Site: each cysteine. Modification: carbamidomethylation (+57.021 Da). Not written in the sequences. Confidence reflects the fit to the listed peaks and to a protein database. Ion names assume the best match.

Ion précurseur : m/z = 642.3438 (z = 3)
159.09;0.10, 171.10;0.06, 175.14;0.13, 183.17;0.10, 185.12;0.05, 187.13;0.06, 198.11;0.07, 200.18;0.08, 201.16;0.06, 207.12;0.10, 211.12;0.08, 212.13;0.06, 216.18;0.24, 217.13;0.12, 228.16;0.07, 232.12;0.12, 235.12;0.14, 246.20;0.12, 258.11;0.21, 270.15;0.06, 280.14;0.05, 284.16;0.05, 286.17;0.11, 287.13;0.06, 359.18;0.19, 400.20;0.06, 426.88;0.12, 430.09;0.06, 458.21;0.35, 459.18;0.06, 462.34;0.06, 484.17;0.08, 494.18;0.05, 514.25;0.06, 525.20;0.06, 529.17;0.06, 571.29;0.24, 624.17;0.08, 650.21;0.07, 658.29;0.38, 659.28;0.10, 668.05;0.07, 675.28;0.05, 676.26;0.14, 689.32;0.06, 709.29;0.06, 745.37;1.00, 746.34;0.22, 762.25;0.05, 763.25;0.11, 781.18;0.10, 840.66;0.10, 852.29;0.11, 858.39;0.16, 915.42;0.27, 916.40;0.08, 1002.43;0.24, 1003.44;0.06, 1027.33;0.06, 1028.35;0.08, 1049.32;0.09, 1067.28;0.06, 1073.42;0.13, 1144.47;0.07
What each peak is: y1 175.14; b2 235.12; y2 246.20; y5 2+ 286.17; y3 359.18; y4 458.21; y4 iso1 459.18; b9 2+ 462.34; b4 494.18; b11-H2O 2+ 525.20; y5 571.29; b6-H2O 650.21; y6 658.29; y6 iso1 659.28; b6 668.05; y7 745.37; y7 iso1 746.34; b7-H2O 763.25; b7 781.18; b17 2+ 840.66; b8 852.29; y8 858.39; y9 915.42; y9 iso1 916.40; y10 1002.43; y10 iso1 1003.44; b11 1067.28; y11 1073.42; y12 1144.47
Proposed sequence: YAVCSSIAASGISSLVLAR
Confidence: 99%
Other candidates: -
Modified residues: only the fixed ones
Formula: C83H141N23O27S
Share of listed intensity explained: 63%
Cleavages seen: 15 of 18
Stretches of unproven order: Y1-A2, V3-C4

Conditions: The origin of the sample is Plasmodium berghei anka. The study examines the role of the SKP1/Cullin1/FBXO1 E3 ubiquitin ligase complex across Plasmodium berghei development. These runs are anti-HA co-immunoprecipitations of HA-tagged complex components (for example RBX1, SKP1, FBXO1, FBXL2, CDPK1) from purified gametocytes or ookinetes, compared with untagged wild-type controls, to identify interacting proteins. Sample conditions: strain: ANKA; extract: anti-HA co-immunoprecipitation. MS2 resolution: low (0.5 m/z tolerance).